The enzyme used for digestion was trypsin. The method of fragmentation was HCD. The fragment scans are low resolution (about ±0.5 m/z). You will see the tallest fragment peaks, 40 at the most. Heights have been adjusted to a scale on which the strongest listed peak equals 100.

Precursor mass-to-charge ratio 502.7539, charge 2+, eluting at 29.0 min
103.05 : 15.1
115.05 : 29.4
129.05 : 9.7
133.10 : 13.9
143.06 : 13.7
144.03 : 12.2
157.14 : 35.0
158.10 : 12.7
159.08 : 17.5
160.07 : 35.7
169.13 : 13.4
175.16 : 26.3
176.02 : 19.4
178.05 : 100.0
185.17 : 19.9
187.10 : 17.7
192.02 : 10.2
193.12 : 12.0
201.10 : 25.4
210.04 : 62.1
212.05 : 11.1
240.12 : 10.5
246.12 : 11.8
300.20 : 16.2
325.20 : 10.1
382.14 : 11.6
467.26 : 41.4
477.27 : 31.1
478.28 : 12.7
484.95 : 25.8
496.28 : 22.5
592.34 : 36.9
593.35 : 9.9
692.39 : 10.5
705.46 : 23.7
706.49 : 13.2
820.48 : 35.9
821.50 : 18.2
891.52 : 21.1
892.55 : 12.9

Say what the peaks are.
y1 +R 175.16; y5 477.27; y6 +D 592.34; y7 +I 705.46; y8 +D 820.48; y9 +A 891.52; b2 +LA 185.17; b3 +D 300.20; a2 157.14; y5 isotope 478.28; y6 isotope 593.35; y7 isotope 706.49; y8 isotope 821.50; y9 isotope 892.55

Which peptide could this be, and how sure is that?
LADIDTSGGR, 99%

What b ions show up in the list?
b2 and b3.